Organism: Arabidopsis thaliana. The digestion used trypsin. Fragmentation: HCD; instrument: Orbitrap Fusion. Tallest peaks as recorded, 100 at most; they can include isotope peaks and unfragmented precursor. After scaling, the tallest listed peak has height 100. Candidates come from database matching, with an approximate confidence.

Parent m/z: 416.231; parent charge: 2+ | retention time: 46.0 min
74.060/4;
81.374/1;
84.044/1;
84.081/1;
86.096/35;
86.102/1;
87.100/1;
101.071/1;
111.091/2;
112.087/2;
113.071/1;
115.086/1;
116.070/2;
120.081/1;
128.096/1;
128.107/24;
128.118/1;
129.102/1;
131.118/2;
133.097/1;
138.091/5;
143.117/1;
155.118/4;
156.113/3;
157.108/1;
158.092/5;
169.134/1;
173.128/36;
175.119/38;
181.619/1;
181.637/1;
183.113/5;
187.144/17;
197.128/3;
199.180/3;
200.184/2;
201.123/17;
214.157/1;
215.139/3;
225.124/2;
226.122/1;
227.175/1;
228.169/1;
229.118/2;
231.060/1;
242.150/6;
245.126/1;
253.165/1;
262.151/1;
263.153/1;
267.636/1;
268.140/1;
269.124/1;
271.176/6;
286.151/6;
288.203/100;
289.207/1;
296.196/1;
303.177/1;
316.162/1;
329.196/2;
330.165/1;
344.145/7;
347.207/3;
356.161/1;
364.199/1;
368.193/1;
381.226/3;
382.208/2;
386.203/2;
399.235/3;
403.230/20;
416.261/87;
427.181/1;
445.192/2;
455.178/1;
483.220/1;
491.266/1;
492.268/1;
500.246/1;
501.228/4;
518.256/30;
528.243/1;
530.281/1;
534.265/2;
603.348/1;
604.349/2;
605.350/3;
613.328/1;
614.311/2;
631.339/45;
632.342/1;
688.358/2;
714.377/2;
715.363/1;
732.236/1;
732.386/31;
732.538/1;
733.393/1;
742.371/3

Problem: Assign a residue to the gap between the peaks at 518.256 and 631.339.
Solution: The step is 113.083; leucine or isoleucine (L/I) has residue mass 113.084 and matches it.

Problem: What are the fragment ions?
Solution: y1 +R = 175.119; y2 +L = 288.203; y3 +D = 403.230; y4 +D = 518.256; y5 +I = 631.339; y6 +T = 732.386; b2 +VT = 201.123; y1-H2O = 157.108; y1-NH3 = 158.092; y2-NH3 = 271.176; y3-NH3 = 386.203; y4-H2O = 500.246; y4-NH3 = 501.228; y5-H2O = 613.328; y5-NH3 = 614.311; y6-H2O = 714.377; y6-NH3 = 715.363; b2-H2O = 183.113; b3-H2O = 296.196; a2 = 173.128; int TI-CO = 187.144; int TI-H2O = 197.128; int TI = 215.139; int ID = 229.118; int DD = 231.060; int TID = 330.165; int IDD = 344.145; int TIDD = 445.192; immonium T = 74.060; immonium L/I = 86.096; immonium R-NH3 = 112.087; immonium L/I isotope = 87.100; y2 isotope = 289.207; y5 isotope = 632.342; y6 isotope = 733.393

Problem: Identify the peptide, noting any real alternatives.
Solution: VTIDDLR
Est. probability: 0.99

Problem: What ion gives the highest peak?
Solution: The peak at m/z 288.203 is assigned to y2, which represents the last 2 residues (LR), charge 1+.

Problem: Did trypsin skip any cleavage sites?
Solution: None were missed.

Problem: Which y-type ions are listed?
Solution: y1, y2, y3, y4, y5 and y6.